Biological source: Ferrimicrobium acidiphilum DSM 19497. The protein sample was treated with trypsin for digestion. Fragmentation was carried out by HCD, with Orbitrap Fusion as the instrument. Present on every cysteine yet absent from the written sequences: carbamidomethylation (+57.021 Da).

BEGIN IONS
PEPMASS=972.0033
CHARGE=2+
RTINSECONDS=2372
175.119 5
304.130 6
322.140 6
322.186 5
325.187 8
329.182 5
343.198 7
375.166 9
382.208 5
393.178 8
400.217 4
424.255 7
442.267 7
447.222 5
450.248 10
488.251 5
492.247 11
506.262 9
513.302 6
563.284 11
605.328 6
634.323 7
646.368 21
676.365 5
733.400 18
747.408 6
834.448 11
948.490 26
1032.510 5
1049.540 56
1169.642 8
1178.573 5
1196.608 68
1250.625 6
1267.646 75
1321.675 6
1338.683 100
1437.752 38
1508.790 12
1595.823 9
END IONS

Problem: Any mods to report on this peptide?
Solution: No.

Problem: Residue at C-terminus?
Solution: The residue is arginine (R).

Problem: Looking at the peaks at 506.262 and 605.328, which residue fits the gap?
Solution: That is a gap of 99.066, so it matches valine (V) (residue mass 99.068).

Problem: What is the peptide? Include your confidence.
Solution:
- IAYSAVAAFTNTSPVGAFR	0.99

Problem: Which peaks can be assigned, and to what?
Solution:
y(1)+: 175.119
internal-AYS-H2O: 304.130
internal-AYS: 322.140
y(2)+: 322.186
internal-PVGA: 325.187
internal-SAVA: 329.182
internal-AYSA: 393.178
y(4)+: 450.248
b(5)-H2O+: 488.251
b(5)+: 506.262
b(6)+: 605.328
y(12)++: 634.323
y(6)+: 646.368
b(7)+: 676.365
y(7)+: 733.400
b(8)+: 747.408
y(8)+: 834.448
y(9)+: 948.490
y(10)-NH3+: 1032.510
y(10)+: 1049.540
y(11)+: 1196.608
y(12)-NH3+: 1250.625
y(12)+: 1267.646
y(13)+: 1338.683
y(14)+: 1437.752
y(15)+: 1508.790
y(16)+: 1595.823